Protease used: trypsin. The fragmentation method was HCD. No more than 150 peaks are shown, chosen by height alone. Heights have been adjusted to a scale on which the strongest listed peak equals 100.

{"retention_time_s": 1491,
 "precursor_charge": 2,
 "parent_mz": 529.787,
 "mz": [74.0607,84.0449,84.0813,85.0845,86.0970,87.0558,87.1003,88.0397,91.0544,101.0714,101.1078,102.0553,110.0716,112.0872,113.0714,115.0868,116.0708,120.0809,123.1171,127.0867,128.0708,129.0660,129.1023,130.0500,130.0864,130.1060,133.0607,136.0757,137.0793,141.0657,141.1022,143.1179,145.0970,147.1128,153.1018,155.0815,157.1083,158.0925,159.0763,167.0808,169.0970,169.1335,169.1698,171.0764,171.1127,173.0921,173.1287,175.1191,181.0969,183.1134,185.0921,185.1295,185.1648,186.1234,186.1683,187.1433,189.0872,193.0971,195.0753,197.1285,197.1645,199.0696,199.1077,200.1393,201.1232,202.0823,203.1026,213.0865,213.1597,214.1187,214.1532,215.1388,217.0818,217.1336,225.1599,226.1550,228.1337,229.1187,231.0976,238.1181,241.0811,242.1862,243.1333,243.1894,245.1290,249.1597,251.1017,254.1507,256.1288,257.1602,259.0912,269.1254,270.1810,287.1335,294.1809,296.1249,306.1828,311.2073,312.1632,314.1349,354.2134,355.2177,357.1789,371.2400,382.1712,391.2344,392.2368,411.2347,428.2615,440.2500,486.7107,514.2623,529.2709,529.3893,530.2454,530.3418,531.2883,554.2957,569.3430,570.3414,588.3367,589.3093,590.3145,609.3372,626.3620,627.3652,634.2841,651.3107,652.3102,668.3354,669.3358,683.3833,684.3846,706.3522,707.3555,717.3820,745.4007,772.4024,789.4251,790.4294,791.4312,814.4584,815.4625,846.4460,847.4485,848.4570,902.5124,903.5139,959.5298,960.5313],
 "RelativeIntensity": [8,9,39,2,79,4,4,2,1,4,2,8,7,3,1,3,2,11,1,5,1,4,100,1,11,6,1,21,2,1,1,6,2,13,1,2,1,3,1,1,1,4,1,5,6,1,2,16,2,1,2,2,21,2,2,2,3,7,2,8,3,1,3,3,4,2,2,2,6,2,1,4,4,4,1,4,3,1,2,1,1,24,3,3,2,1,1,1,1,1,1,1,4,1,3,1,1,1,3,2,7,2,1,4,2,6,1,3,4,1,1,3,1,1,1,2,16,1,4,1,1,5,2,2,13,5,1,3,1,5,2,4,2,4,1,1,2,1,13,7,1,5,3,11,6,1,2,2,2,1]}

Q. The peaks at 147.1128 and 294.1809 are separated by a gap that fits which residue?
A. The gap is 147.0681, which matches phenylalanine (F), residue mass 147.0684.

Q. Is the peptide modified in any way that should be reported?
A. Yes, as follows: cyclisation to pyroglutamate on the N-terminus.

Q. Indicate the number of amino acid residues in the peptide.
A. Number of residues: 9.

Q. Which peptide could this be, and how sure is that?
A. [Gln->pyro-Glu]-QLKSNNPFK
Reliability: confident, 99%

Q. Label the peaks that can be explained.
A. 84.0449 a1, 84.0813 immonium K-NH3, 85.0845 immonium K-NH3 isotope, 86.0970 immonium L/I, 87.0558 immonium N, 87.1003 immonium L/I isotope, 101.0714 immonium Q, 101.1078 immonium K, 120.0809 immonium F, 129.1023 y1-H2O, 130.0864 y1-NH3, 130.1060 y1-H2O isotope, 147.1128 y1, 197.1285 a2, 294.1809 y2, 391.2344 y3, 392.2368 y3 isotope, 440.2500 b4, 554.2957 b5, 651.3107 b6-NH3, 652.3102 b6-NH3 isotope, 668.3354 b6, 669.3358 b6 isotope, 706.3522 y6, 707.3555 y6 isotope

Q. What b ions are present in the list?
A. b4, b5 and b6.

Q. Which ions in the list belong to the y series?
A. y1, y2, y3 and y6.

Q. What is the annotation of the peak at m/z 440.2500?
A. m/z 440.2500 is due to b4, that is, the first 4 residues (QLKS), charge 1+.

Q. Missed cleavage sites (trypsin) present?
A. 1 (after K3).